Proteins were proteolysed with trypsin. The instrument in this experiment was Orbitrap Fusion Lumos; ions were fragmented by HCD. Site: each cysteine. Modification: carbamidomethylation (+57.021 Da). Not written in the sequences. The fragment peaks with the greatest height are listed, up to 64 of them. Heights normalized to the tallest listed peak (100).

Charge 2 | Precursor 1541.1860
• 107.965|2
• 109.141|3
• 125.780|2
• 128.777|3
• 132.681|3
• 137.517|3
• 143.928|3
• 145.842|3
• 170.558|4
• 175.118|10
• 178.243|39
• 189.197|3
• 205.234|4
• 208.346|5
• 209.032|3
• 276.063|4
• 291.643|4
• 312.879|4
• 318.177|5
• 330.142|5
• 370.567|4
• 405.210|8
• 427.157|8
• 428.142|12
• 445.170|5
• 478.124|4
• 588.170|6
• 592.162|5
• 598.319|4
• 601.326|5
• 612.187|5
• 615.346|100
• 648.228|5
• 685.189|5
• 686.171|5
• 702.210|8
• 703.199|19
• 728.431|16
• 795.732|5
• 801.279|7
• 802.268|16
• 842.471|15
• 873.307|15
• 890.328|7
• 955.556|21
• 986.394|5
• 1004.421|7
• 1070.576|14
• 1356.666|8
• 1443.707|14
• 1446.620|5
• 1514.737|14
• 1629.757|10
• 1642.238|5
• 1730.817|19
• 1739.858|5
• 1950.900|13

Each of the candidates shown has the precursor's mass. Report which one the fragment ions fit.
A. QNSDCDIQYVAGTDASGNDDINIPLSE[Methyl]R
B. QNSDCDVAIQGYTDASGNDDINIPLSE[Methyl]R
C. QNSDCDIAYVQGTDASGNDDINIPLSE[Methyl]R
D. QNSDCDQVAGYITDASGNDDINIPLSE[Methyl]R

Select B (QNSDCDVAIQGYTDASGNDDINIPLSE[Methyl]R). Matching b and y ions: 15 for A, 17 for B, 15 for C and 15 for D.

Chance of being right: 90%
Peak labels: 175.118 [y1] | 318.177 [y2] | 405.210 [y3] | 615.346 [y5] | 728.431 [y6] | 842.471 [y7] | 955.556 [y8] | 1070.576 [y9] | 1356.666 [y12] | 1443.707 [y13] | 1514.737 [y14] | 1629.757 [y15] | 1730.817 [y16] | 1950.900 [y18] | 330.142 [b3] | 445.170 [b4] | 890.328 [b8] | 598.319 [y5-NH3] | 427.157 [b4-H2O] | 428.142 [b4-NH3] | 588.170 [b5-NH3] | 702.210 [b6-H2O] | 703.199 [b6-NH3] | 801.279 [b7-H2O] | 802.268 [b7-NH3] | 873.307 [b8-NH3] | 986.394 [b9-NH3] | 276.063 [int(DC)] | 478.124 [int(SDCD)]